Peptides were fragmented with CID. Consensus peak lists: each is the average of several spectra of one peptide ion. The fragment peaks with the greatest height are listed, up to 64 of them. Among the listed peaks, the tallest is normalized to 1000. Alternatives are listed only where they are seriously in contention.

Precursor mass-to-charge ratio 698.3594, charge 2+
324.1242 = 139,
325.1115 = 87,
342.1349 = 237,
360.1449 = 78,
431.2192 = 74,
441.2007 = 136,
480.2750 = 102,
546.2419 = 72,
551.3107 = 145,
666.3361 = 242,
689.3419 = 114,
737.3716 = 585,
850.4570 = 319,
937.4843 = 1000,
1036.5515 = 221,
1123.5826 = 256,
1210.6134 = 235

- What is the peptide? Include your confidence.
  NASSVSLADAAYVK
Chance of being right: 99%

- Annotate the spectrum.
  * 480.2750 = y4
* 551.3107 = y5
* 666.3361 = y6
* 737.3716 = y7
* 850.4570 = y8
* 937.4843 = y9
* 1036.5515 = y10
* 1123.5826 = y11
* 1210.6134 = y12
* 360.1449 = b4
* 546.2419 = b6
* 342.1349 = b4-H2O
* 441.2007 = b5-H2O
* 689.3419 = precursor-H2O(2+)

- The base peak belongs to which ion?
  That's y9 at m/z 937.4843, in other words the last 9 residues (SLADAAYVK), charge 1+.

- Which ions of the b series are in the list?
  b4 and b6.